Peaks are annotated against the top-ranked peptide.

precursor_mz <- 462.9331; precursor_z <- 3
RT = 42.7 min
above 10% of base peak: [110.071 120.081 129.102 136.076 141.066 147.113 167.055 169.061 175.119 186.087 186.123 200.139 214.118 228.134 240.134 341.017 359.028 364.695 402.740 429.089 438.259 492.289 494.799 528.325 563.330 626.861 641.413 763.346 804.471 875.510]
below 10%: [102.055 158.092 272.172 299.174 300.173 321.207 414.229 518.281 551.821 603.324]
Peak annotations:
175.119 → y(1)+
272.172 → y(2)+
528.325 → y(5)+
641.413 → y(6)+
321.207 → y(6)++
804.471 → y(7)+
402.740 → y(7)++
875.510 → y(8)+
438.259 → y(8)++
494.799 → y(9)++
551.821 → y(10)++
186.087 → b(2)+
169.061 → b(2)-NH3+
158.092 → a(2)+
186.123 → int NV-CO
200.139 → int AK
214.118 → int NV
228.134 → int NL
299.174 → int NLA
136.076 → imm Y
First choice: ANVNLAYLGAKPR - very strong, 99%
Modified residues: none
Theoretical neutral mass: 1385.7779 Da
Mass error: -0.3 ppm
Explained intensity: 49%
Backbone bonds with an ion: 9 of 12

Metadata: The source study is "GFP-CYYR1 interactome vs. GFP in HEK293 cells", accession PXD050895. The sample was obtained from Homo sapiens. Conditions of this sample: strain: HEK293; material: cell lysate; extract: GFP-Trap affinity pull-down. Digestion was done with trypsin. Spectra were acquired by HCD fragmentation; the instrument was Q Exactive HF-X.